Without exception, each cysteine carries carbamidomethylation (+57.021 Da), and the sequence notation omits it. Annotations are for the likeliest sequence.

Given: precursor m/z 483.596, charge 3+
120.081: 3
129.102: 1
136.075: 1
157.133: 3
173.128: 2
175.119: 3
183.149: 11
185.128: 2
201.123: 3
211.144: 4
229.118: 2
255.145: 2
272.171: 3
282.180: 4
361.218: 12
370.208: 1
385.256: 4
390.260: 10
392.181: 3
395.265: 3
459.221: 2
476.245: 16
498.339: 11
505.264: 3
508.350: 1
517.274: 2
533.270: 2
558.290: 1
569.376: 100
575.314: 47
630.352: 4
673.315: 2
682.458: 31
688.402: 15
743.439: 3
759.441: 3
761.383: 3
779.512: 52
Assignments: {"y5": 575.31, "y4": 476.25, "y6": 688.40, "y3": 361.22, "y1": 175.12, "b3": 392.18, "b7": 761.38, "b4": 505.26, "y7": 759.44, "a2": 201.12, "b6-17": 673.32, "b2": 229.12, "y4-17": 459.22, "int. LANA": 370.21, "imm(Y)": 136.08, "b5-18": 558.29}
Call: VEYLANAIVDSVR (99%)
Elemental formula: C64H105N17O21
Theoretical neutral mass: 1447.7671 Da
Cleavages seen: 9 of 12
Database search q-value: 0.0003
From protein: Aspartate aminotransferase (PPAR00522_LOCUS18601, A0A7S0YPE3)
Order taken from the database: V1-E2, A5-N6, S11-V12
Probable second peptide in the scan: ALPIALIPR [z=2] - b2 185.13, y2 272.17, b3 282.18, y3 385.26, b4 395.27, y4 498.34, y5 569.38, y6 682.46, y7 779.51

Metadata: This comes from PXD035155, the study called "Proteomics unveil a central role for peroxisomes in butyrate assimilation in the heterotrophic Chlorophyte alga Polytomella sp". Sample from Polytomella sp. SAG 198.80. For digestion, trypsin was used. Instrument: Q Exactive HF.